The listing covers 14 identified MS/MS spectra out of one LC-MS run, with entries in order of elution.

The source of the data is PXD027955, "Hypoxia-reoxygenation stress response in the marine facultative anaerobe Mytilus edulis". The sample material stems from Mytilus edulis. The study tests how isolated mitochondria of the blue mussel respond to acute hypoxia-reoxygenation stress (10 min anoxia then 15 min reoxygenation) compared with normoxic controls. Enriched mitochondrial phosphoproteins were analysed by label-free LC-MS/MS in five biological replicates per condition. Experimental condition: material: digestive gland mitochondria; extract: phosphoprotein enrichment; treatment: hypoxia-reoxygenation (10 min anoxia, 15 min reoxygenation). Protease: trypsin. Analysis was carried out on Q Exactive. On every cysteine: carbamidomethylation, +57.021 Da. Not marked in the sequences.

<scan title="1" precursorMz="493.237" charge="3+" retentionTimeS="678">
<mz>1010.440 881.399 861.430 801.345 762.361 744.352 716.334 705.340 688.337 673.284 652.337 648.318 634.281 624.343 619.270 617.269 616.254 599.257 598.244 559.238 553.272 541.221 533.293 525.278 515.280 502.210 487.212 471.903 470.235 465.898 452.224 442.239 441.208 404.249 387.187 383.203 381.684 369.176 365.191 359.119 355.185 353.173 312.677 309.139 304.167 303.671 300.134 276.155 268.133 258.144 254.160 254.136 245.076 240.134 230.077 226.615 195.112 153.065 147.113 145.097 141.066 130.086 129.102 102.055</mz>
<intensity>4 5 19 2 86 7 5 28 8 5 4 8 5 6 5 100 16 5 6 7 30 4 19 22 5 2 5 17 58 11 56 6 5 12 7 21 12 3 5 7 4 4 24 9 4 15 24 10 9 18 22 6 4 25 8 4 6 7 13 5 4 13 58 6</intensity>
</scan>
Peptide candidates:
1. RPESM(ox)VGGDEKEK, probability 0.99
Labelled peaks: 102.055 = Imm-E, 129.102 = y1-18, 130.086 = y1-17, 147.113 = y1, 226.615 = b4-18^2, 230.077 = int. GGD, 245.076 = int. DE, 254.160 = b2, 258.144 = y2-18, 276.155 = y2, 300.134 = b5-18^2, 309.139 = b5^2, 353.173 = y6^2, 359.119 = int. GGDE, 365.191 = b3-18, 381.684 = y7^2, 383.203 = b3, 387.187 = b7^2, 404.249 = y3, 442.239 = a4, 452.224 = b4-18, 470.235 = b4, 471.903 = precursor-64^3, 502.210 = int. DEKE, 515.280 = y4-18, 533.293 = y4, 553.272 = b5-64, 599.257 = b5-18, 617.269 = b5, 648.318 = y5, 652.337 = b6-64, 705.340 = y6, 716.334 = b6, 744.352 = y7-18, 762.361 = y7, 861.430 = y8

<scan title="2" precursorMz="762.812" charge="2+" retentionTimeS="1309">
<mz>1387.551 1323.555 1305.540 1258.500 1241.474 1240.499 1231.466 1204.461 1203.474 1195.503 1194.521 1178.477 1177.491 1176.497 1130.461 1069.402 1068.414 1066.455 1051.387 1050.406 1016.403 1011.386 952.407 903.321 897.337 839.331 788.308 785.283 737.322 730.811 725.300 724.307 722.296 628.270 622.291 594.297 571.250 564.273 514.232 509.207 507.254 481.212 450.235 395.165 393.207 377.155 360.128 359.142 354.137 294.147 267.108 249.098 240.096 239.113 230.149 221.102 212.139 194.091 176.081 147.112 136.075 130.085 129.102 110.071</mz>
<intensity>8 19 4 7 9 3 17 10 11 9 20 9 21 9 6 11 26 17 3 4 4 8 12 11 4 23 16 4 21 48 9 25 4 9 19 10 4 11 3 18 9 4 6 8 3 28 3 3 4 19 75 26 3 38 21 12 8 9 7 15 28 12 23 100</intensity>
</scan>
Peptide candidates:
1. HEQNIDCGGGYM(ox)K, probability 0.99
Labelled peaks: 110.071 = Imm-H, 129.102 = y1-18, 130.085 = y1-17, 136.075 = Imm-Y, 147.112 = y1, 230.149 = y2-64, 239.113 = a2, 249.098 = b2-18, 267.108 = b2, 294.147 = y2, 377.155 = b3-18, 395.165 = b3, 450.235 = y4-64, 481.212 = a4, 507.254 = y5-64, 509.207 = b4, 514.232 = y4, 564.273 = y6-64, 571.250 = y5, 594.297 = a5, 622.291 = b5, 628.270 = y6, 724.307 = y7-64, 730.811 = precursor-64^2, 737.322 = b6, 788.308 = y7, 839.331 = y8-64, 897.337 = b7, 903.321 = y8, 952.407 = y9-64, 1011.386 = b9, 1016.403 = y9, 1050.406 = b10-18, 1051.387 = b10-17, 1066.455 = y10-64, 1068.414 = b10, 1130.461 = y10, 1203.474 = a11, 1231.466 = b11, 1240.499 = y11-18, 1241.474 = y11-17, 1258.500 = y11, 1323.555 = y12-64, 1387.551 = y12

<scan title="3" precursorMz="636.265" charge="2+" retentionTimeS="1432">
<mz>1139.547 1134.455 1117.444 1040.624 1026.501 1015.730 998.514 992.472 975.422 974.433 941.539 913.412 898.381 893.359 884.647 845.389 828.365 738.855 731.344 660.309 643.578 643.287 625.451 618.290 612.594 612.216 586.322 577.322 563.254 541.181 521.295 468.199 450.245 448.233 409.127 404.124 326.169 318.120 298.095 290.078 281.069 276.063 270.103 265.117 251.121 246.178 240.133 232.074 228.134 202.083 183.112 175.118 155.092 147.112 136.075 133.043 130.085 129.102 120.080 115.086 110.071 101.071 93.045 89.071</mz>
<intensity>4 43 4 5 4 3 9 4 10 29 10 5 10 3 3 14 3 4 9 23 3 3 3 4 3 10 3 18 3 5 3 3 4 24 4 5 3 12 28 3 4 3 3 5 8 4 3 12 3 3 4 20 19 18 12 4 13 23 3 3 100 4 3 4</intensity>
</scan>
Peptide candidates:
1. HCENAPDICR, probability 0.99
Labelled peaks: 110.071 = Imm-H, 133.043 = Imm-C(cam), 175.118 = y1, 270.103 = a2, 290.078 = int. CE, 298.095 = b2, 318.120 = y2-17, 326.169 = int. PDI, 404.124 = int. CEN, 409.127 = b3-18, 448.233 = y3, 541.181 = b4, 563.254 = y4, 612.216 = b5, 643.287 = y5-17, 660.309 = y5, 731.344 = y6, 828.365 = y7-17, 845.389 = y7, 974.433 = y8, 1117.444 = y9-17, 1134.455 = y9

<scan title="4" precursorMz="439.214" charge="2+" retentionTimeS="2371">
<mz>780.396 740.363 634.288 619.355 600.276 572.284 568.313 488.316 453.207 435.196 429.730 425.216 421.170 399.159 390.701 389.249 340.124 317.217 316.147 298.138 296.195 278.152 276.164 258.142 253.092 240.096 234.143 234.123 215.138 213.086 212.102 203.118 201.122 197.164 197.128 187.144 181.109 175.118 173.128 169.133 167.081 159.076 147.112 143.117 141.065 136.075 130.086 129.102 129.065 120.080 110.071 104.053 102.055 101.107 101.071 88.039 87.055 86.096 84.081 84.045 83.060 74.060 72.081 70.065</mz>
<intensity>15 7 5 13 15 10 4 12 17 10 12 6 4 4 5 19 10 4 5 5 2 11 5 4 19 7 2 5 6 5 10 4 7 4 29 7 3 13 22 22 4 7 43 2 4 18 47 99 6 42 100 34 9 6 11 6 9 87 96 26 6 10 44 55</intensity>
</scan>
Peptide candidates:
1. HDSLFMK, probability 0.99
Labelled peaks: 84.081 = Imm-K-17, 86.096 = Imm-L/I, 88.039 = Imm-D, 101.107 = Imm-K, 104.053 = Imm-M, 110.071 = Imm-H, 120.080 = Imm-F, 129.102 = y1-18, 130.086 = y1-17, 147.112 = y1, 253.092 = b2, 278.152 = y2, 298.138 = int. DSL-18, 316.147 = int. DSL, 340.124 = b3, 425.216 = y3, 435.196 = b4-18, 453.207 = b4, 572.284 = a5, 600.276 = b5, 740.363 = y6

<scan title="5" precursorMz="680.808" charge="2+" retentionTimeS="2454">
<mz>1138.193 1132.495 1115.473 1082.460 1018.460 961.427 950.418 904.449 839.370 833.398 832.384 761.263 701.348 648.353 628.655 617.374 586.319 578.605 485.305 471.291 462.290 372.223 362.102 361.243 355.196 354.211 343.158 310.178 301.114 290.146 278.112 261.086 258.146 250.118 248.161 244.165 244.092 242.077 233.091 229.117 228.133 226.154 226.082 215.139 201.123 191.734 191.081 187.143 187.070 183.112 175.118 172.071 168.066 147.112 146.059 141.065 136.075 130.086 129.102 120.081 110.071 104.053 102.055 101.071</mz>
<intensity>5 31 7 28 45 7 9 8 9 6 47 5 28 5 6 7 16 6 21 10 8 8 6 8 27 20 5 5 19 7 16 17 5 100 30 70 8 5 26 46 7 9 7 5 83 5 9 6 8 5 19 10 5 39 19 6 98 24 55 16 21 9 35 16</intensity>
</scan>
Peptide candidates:
1. VENGEMDDVQPK, probability 0.99
Labelled peaks: 101.071 = Imm-Q, 102.055 = Imm-E, 104.053 = Imm-M, 129.102 = y1-18, 130.086 = y1-17, 147.112 = y1, 201.123 = a2, 226.154 = y2-18, 229.117 = b2, 244.165 = y2, 301.114 = int. ENG, 343.158 = b3, 354.211 = y3-18, 355.196 = y3-17, 362.102 = int. MDD, 372.223 = y3, 471.291 = y4, 586.319 = y5, 701.348 = y6, 832.384 = y7, 961.427 = y8, 1115.473 = y10-17, 1132.495 = y10

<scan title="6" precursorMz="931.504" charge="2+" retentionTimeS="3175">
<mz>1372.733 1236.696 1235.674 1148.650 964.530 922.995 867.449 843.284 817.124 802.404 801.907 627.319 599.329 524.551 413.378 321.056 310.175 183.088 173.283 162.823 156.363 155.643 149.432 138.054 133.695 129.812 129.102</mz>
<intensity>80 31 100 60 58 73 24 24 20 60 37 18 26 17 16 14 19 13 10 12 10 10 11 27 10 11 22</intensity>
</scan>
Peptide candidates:
1. AGFTLHSAIHQARPDIK, probability 0.90
Labelled peaks: 129.102 = y1-18, 599.329 = a6, 627.319 = b6, 801.907 = b15^2, 802.404 = b15^2 iso1, 922.995 = precursor-17^2, 964.530 = y8, 1148.650 = y10, 1235.674 = y11, 1372.733 = y12

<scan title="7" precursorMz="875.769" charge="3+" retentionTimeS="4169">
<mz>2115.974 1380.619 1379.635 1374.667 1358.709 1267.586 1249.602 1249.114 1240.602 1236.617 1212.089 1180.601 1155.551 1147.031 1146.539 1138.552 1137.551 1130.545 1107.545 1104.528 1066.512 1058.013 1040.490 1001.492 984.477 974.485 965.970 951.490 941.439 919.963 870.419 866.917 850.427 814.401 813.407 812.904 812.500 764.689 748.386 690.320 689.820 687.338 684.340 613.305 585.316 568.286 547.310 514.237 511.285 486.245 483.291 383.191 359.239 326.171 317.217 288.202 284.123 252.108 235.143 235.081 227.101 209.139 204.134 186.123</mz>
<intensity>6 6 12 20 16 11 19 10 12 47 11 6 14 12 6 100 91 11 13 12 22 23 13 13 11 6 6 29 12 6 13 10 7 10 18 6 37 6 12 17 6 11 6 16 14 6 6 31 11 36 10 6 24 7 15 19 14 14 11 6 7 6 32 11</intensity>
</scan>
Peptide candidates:
1. KGPEVFEVDEHPRPQTTMETLGK, probability 0.99
Labelled peaks: 186.123 = b2, 204.134 = y2, 284.123 = int. GPE, 317.217 = y3, 326.171 = int. PEV, 383.191 = int. GPEV, 483.291 = a5, 511.285 = b5, 547.310 = y5, 748.386 = y13^2, 812.904 = y14^2, 870.419 = y15^2, 919.963 = y16^2, 965.970 = b17-17^2, 974.485 = b17^2, 984.477 = y17^2, 1001.492 = b9, 1058.013 = y18^2, 1104.528 = b19^2, 1107.545 = y19^2, 1130.545 = b10, 1146.539 = b20-17^2, 1147.031 = b20-17^2 iso1, 1212.089 = y21-17^2, 1240.602 = y22-17^2, 1249.114 = y22^2, 1249.602 = b11-18, 1267.586 = b11, 1358.709 = y12

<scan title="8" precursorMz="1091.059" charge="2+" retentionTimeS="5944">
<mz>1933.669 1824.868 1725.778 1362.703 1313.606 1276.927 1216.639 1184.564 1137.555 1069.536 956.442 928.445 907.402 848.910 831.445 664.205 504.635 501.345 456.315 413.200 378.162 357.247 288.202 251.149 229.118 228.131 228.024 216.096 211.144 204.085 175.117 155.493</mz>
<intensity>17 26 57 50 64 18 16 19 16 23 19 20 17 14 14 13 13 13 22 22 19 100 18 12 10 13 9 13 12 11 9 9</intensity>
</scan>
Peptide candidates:
1. VEGYEQLHLDEPVTDVPLK, probability 0.90
Labelled peaks: 211.144 = int. PL, 229.118 = b2, 251.149 = int. LH, 357.247 = y3, 413.200 = int. PVTD, 456.315 = y4, 928.445 = a8, 956.442 = b8, 1069.536 = b9, 1184.564 = b10, 1313.606 = b11, 1362.703 = y12, 1725.778 = b15, 1824.868 = b16

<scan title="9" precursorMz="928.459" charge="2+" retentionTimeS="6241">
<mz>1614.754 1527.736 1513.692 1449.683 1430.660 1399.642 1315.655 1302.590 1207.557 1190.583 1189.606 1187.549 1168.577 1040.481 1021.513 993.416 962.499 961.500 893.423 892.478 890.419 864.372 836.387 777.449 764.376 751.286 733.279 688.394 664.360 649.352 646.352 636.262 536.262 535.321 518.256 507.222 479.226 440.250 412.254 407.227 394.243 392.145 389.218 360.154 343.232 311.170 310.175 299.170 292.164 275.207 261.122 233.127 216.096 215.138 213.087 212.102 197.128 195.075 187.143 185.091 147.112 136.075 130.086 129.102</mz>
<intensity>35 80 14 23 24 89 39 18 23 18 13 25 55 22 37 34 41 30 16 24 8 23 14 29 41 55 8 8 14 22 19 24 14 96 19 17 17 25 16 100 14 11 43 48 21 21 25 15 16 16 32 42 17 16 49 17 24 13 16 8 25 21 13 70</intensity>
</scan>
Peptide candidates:
1. KITNPDFFEDLEPYK, probability 0.99
Labelled peaks: 129.102 = y1-18, 130.086 = y1-17, 136.075 = Imm-Y, 147.112 = y1, 292.164 = y2-18, 310.175 = y2, 343.232 = b3, 360.154 = int. PDF, 389.218 = y3-18, 392.145 = int. FED, 407.227 = y3, 440.250 = b4-17, 507.222 = int. PDFF, 518.256 = y4-18, 536.262 = y4, 636.262 = int. PDFFE, 649.352 = y5, 751.286 = int. PDFFED, 764.376 = y6, 893.423 = y7, 1040.481 = y8, 1187.549 = y9, 1207.557 = b10, 1302.590 = y10, 1399.642 = y11, 1449.683 = b12, 1513.692 = y12, 1614.754 = y13

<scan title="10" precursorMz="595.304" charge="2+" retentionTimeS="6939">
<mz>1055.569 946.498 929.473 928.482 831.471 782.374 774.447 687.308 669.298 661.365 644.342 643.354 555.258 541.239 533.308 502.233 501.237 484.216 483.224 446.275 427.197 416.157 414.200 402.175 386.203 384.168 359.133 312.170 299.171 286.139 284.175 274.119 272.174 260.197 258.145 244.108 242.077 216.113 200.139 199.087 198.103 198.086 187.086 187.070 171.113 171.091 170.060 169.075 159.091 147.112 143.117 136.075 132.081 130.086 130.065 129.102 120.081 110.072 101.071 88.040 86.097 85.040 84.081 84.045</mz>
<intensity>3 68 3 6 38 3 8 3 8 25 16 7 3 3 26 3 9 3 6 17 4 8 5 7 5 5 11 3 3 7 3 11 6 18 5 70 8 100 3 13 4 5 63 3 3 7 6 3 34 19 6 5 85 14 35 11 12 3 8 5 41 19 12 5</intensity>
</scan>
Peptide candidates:
1. GWDGIQSWLK, probability 0.99
Labelled peaks: 84.045 = Imm-Q-17, 84.081 = Imm-K-17, 86.097 = Imm-L/I, 88.040 = Imm-D, 101.071 = Imm-Q, 129.102 = y1-18, 130.086 = y1-17, 143.117 = int. GI-28, 147.112 = y1, 159.091 = Imm-W, 171.113 = int. GI, 216.113 = a2, 244.108 = b2, 260.197 = y2, 274.119 = int. SW, 286.139 = int. DGI, 299.171 = int. GIQ, 359.133 = b3, 384.168 = int. QSW-18, 386.203 = int. GIQS, 402.175 = int. QSW, 414.200 = int. DGIQ, 416.157 = b4, 446.275 = y3, 533.308 = y4, 643.354 = y5-18, 644.342 = y5-17, 661.365 = y5, 774.447 = y6, 831.471 = y7, 928.482 = y8-18, 929.473 = y8-17, 946.498 = y8

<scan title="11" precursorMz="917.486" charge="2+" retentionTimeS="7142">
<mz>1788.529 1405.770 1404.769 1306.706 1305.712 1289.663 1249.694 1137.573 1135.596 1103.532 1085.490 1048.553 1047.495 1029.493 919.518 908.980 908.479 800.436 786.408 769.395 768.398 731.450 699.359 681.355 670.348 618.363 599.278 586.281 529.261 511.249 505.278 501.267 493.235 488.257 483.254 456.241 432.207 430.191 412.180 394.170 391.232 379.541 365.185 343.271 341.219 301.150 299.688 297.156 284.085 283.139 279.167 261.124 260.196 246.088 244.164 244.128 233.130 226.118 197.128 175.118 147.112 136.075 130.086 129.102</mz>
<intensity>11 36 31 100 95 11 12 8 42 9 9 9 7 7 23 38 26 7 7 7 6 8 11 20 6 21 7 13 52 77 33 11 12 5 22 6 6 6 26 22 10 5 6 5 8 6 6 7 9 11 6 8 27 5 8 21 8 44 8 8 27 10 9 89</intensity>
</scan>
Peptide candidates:
1. EGDKVGLSESTLLNMLK, probability 0.99
Labelled peaks: 129.102 = y1-18, 130.086 = y1-17, 147.112 = y1, 244.128 = int. DK, 246.088 = int. NM, 260.196 = y2, 284.085 = b3-18, 301.150 = int. GDK, 341.219 = int. LLN, 391.232 = y3, 412.180 = b4-18, 430.191 = b4, 488.257 = y4-17, 501.267 = a5, 505.278 = y4, 511.249 = b5-18, 529.261 = b5, 586.281 = b6, 618.363 = y5, 681.355 = b7-18, 699.359 = b7, 731.450 = y6, 768.398 = b8-18, 786.408 = b8, 908.479 = precursor-18^2, 908.980 = precursor-17^2, 919.518 = y8, 1048.553 = y9, 1085.490 = b11-18, 1103.532 = b11, 1135.596 = y10, 1305.712 = y12, 1306.706 = y12 iso1, 1404.769 = y13, 1405.770 = y13 iso1

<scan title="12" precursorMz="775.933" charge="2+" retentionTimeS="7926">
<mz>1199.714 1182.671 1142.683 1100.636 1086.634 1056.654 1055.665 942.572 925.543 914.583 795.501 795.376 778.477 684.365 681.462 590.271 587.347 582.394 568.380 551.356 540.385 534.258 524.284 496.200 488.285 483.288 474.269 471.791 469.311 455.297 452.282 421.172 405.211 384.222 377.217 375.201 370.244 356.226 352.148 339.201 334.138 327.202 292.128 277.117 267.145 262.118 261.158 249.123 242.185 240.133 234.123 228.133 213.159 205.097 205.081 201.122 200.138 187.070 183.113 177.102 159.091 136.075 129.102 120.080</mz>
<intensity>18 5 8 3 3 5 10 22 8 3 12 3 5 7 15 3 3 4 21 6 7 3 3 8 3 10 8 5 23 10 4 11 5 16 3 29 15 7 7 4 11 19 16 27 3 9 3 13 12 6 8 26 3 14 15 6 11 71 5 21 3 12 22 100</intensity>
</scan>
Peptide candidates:
1. LKQVVLNFLSGFEG, probability 0.98
Labelled peaks: 120.080 = Imm-F, 177.102 = int. GF-28, 183.113 = int. LS-18, 187.070 = y2-18, 200.138 = int. QV-28, 201.122 = int. LS, 205.081 = y2, 205.097 = int. GF, 213.159 = int. VL, 228.133 = int. QV, 234.123 = int. NF-28, 242.185 = b2, 249.123 = int. FE-28, 261.158 = int. FL, 262.118 = int. NF, 277.117 = int. FE, 292.128 = int. SGF, 327.202 = int. QVV, 334.138 = y3-18, 352.148 = y3, 356.226 = int. KQV, 370.244 = b3, 375.201 = int. LNF, 405.211 = int. FLSG, 421.172 = int. SGFE, 452.282 = b4-17, 455.297 = int. KQVV, 469.311 = b4, 471.791 = b8^2, 474.269 = int. VLNF, 488.285 = int. LNFL, 496.200 = y5, 540.385 = a5, 551.356 = b5-17, 568.380 = b5, 681.462 = b6, 778.477 = b7-17, 795.501 = b7, 914.583 = a8, 925.543 = b8-17, 942.572 = b8, 1055.665 = b9, 1142.683 = b10, 1182.671 = b11-17, 1199.714 = b11

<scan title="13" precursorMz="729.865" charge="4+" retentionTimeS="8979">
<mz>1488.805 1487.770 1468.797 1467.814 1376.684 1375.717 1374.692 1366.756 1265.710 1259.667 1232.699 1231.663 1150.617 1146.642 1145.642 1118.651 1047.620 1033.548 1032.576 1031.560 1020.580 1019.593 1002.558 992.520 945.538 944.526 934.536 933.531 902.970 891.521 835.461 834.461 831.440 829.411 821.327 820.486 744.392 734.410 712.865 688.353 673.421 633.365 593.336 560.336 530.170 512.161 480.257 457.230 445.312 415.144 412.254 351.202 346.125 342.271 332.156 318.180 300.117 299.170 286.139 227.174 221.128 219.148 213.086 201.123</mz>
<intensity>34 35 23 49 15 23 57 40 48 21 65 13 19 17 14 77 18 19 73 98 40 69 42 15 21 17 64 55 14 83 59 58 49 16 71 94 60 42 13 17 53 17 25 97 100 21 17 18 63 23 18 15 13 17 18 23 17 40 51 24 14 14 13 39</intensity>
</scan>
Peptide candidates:
1. YKPDSDDLSEEAVTTFVQAFLDGKLK, probability 0.90
Labelled peaks: 286.139 = int. LDG, 299.170 = int. VQA, 300.117 = int. PDS, 346.125 = int. SEE, 415.144 = int. PDSD, 445.312 = y4, 530.170 = int. PDSDD, 560.336 = y5, 633.365 = y11^2, 673.421 = y6, 734.410 = y13^2, 820.486 = y7, 821.327 = b7, 891.521 = y8, 1002.558 = y9-17, 1019.593 = y9, 1118.651 = y10, 1265.710 = y11, 1366.756 = y12, 1376.684 = b25-18^2, 1467.814 = y13

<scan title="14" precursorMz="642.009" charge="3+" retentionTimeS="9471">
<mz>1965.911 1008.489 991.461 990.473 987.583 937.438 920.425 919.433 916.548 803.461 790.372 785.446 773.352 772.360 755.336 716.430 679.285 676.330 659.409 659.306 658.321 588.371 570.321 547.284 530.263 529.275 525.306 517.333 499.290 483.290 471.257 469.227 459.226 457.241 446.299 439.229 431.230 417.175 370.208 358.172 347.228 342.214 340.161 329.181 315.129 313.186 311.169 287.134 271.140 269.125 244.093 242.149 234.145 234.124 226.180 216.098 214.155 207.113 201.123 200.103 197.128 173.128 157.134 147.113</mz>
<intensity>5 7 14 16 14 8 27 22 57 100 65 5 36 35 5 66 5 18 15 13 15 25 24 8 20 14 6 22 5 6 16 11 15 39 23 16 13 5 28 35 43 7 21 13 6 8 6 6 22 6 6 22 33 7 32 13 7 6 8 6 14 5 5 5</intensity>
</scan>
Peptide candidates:
1. QLSFAENFALSGAAAVISK, probability 0.99
Labelled peaks: 147.113 = y1, 173.128 = int. LS-28, 200.103 = int. GAA, 201.123 = int. LS, 214.155 = a2, 216.098 = int. SGA, 234.145 = y2, 242.149 = b2, 244.093 = int. EN, 271.140 = int. GAAA, 287.134 = int. SGAA, 311.169 = b3-18, 313.186 = int. AAAV, 315.129 = int. AEN, 329.181 = b3, 347.228 = y3, 446.299 = y4, 459.226 = b4-17, 517.333 = y5, 529.275 = b5-18, 530.263 = b5-17, 547.284 = b5, 588.371 = y6, 658.321 = b6-18, 659.306 = b6-17, 659.409 = y7, 676.330 = b6, 716.430 = y8, 772.360 = b7-18, 773.352 = b7-17, 785.446 = y9-18, 790.372 = b7, 803.461 = y9, 916.548 = y10, 919.433 = b8-18, 937.438 = b8, 987.583 = y11, 990.473 = b9-18